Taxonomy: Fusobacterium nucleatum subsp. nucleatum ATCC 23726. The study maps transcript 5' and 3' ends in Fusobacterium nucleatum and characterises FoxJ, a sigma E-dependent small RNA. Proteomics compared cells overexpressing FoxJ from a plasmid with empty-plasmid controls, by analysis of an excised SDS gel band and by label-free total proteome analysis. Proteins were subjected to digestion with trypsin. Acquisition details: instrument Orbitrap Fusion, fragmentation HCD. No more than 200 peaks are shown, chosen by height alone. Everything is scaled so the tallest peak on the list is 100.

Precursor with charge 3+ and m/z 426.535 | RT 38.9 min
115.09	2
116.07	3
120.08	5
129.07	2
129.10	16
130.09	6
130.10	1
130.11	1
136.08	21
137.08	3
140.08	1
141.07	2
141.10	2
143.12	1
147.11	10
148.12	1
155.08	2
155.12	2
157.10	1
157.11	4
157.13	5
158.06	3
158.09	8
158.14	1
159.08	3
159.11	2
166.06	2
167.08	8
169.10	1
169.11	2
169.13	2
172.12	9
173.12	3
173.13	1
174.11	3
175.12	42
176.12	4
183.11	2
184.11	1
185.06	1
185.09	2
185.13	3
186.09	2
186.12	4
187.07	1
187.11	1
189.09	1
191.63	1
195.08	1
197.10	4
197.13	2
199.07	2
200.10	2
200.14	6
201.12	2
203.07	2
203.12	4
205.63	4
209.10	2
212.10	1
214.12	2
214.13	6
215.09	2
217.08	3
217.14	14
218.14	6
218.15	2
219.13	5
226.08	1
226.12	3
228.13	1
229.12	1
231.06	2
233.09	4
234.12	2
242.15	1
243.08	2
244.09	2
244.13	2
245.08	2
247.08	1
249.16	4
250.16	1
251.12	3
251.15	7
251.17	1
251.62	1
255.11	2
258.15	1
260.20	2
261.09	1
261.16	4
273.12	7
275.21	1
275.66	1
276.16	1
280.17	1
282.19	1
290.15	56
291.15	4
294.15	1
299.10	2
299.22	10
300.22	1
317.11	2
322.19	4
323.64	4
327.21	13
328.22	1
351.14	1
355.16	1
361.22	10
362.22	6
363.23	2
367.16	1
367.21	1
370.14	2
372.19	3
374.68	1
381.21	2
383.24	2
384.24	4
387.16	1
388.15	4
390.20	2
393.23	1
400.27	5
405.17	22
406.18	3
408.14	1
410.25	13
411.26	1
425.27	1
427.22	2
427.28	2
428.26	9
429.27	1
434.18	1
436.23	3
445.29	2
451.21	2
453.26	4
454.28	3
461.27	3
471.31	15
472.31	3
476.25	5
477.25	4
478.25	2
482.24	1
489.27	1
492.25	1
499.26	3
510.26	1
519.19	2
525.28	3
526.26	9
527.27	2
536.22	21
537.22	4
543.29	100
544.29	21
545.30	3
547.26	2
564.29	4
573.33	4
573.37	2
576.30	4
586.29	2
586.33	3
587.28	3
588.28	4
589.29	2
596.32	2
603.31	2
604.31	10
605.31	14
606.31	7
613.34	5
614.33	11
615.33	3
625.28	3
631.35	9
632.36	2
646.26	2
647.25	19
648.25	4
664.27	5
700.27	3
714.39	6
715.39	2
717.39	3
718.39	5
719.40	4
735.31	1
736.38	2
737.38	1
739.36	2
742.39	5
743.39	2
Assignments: b5 543.29, y2 290.15, y1 175.12, y3 405.17, y4 536.22, b5 iso1 544.29, y5-NH3 647.25, b3 327.21, b4-H2O 410.25, b6 614.33, a3 299.22, b5-NH3 526.26, b4 428.26, y1-NH3 158.09, y2-NH3 273.12, a7 714.39, b2 214.13, a4 400.27, y5 664.27, b7 742.39, b4-H2O²⁺ 205.63, y5-NH3 iso1 648.25, y1-H2O 157.11, y2 iso1 291.15, b2-NH3 197.10, y5-H2O²⁺ 323.64, y4 iso1 537.22, y3-NH3 388.15, y1 iso1 176.12, b5-H2O 525.28, b5 iso2 545.30, a6 586.33, internal TD 217.08, internal DA-CO 159.08, b6 iso1 615.33, y3 iso1 406.18, internal TD-H2O 199.07, y4-NH3 519.19, b5-NH3 iso1 527.27, b6-H2O 596.32, internal DD-CO 203.07, internal DD 231.06, b7 iso1 743.39, internal AQ 200.10, a7 iso1 715.39, y5-H2O 646.26, b4 iso1 429.27, b4-H2O iso1 411.26, b3 iso1 328.22, y3-H2O 387.16, a3 iso1 300.22, y6 735.31, internal MD 247.08, internal DA 187.07, internal TD-CO 189.09
Potential peptides:
  RGLTDAQMDDR, 0.99
Elemental formula: C49H84N18O20S
Cleavages seen: 9 of 10
Species: Fusobacterium nucleatum